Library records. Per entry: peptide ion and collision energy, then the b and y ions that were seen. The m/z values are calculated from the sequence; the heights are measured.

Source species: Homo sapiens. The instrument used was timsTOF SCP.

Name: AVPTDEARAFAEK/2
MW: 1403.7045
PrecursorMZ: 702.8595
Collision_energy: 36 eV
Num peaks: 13
347.193 58 y3
369.213 36 b4
494.261 29 y4
565.298 77 y5
613.283 100 b6
721.399 63 y6
792.436 87 y7
911.458 46 b9
921.479 49 y8
1036.506 66 y9
1058.526 21 b10
1137.553 27 y10
1234.606 29 y11

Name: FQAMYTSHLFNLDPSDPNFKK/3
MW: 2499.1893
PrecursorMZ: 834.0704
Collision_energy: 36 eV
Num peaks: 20
276.134 57 b2
317.190 74 y5²⁺
347.171 40 b3
466.745 100 y8²⁺
478.212 60 b4
633.372 67 y5
641.275 33 b5
670.808 22 b11²⁺
748.399 35 y6
784.864 92 b13²⁺
835.431 75 y7
879.944 61 y15²⁺
932.484 27 y8
934.420 38 b16²⁺
1012.000 49 y17²⁺
1113.038 39 y19²⁺
1113.502 38 b19²⁺
1160.595 21 y10
1274.638 6 y11
1421.706 34 y12

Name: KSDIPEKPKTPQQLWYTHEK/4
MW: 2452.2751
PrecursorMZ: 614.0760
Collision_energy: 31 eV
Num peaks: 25
276.155 60 y2
331.161 55 b3
339.166 100 y5²⁺
399.721 64 b7²⁺
413.214 48 y3
432.206 84 y6²⁺
444.245 43 b4
512.295 57 b9²⁺
514.262 90 y4
541.298 23 b5
552.777 7 y8²⁺
562.819 36 b10²⁺
611.346 68 b11²⁺
665.333 80 y10²⁺
670.341 45 b6
675.375 51 b12²⁺
677.325 78 y5
739.404 82 b13²⁺
795.946 64 b14²⁺
798.436 40 b7
828.431 41 y13²⁺
863.405 47 y6
895.488 23 b8
970.517 44 b16²⁺
976.489 27 y7

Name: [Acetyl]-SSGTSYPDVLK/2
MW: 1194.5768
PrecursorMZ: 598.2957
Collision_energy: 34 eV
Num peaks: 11
260.197 72 y2
274.103 36 b3
359.265 81 y3
375.151 77 b4
474.292 52 y4
571.345 95 y5
734.408 100 y6
821.440 75 y7
922.488 49 y8
979.509 41 y9
1066.542 41 y10

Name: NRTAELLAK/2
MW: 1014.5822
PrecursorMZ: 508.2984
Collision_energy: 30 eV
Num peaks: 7
218.150 51 y2
372.199 100 b3
572.279 69 b5
685.363 67 b6
745.445 69 y7
798.447 12 b7
869.484 55 b8

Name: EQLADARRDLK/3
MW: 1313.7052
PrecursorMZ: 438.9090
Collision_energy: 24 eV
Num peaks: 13
258.108 11 b2
260.197 14 y2
344.217 19 y5²⁺
371.193 9 b3
379.735 28 y6²⁺
437.249 21 y7²⁺
472.767 69 y8²⁺
528.265 22 b9²⁺
529.309 100 y9²⁺
531.325 17 y4
557.257 14 b5
584.807 15 b10²⁺
593.339 24 y10²⁺

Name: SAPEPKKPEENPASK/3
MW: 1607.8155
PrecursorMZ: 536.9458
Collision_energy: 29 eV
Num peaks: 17
385.172 16 b4
402.235 28 y4
436.211 16 y8²⁺
500.259 27 y9²⁺
516.278 15 y5
604.301 31 b11²⁺
610.320 45 b6
612.833 100 y11²⁺
645.320 27 y6
652.828 32 b12²⁺
677.354 28 y12²⁺
725.880 62 y13²⁺
761.399 22 y14²⁺
774.363 22 y7
871.416 16 y8
999.511 18 y9
1127.605 17 y10

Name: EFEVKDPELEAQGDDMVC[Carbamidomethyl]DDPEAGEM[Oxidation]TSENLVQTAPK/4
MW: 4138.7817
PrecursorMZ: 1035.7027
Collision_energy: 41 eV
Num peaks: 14
244.166 51 y2
315.203 41 y3
406.161 100 b3
416.250 62 y4
543.793 59 y10²⁺
544.269 52 b9²⁺
544.309 32 y5
608.790 40 b10²⁺
643.377 29 y6
748.351 53 b6
760.867 44 y14²⁺
870.504 40 y8
1104.475 41 y20²⁺
1334.662 36 y12

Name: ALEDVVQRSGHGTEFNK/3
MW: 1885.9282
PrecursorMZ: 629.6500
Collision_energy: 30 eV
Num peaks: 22
261.156 51 y2
314.171 43 b3
408.224 76 y3
416.701 40 y7²⁺
429.198 82 b4
528.266 26 b5
528.278 16 b10²⁺
537.267 59 y4
566.778 48 y10²⁺
630.808 83 y11²⁺
638.314 43 y5
675.842 49 b13²⁺
680.342 47 y12²⁺
695.336 28 y6
729.876 53 y13²⁺
740.363 55 b14²⁺
787.390 51 y14²⁺
813.897 33 b15²⁺
851.911 100 y15²⁺
889.416 19 y8
908.453 46 y16²⁺
976.448 20 y9

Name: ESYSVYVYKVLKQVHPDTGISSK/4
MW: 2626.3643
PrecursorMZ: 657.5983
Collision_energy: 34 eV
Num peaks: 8
705.391 6 y13²⁺
707.357 29 y7
754.925 90 y14²⁺
804.410 41 y8
818.973 67 y15²⁺
900.504 100 y16²⁺
941.469 45 y9
1296.691 54 y12

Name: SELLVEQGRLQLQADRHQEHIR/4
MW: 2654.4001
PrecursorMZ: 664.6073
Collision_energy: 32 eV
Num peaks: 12
330.166 79 b3
425.262 24 y3
443.250 36 b4
488.265 67 y7²⁺
542.318 43 b5
554.305 22 y4
645.327 51 y10²⁺
671.361 36 b6
701.869 100 y11²⁺
799.420 42 b7
819.422 47 y6
929.001 45 y15²⁺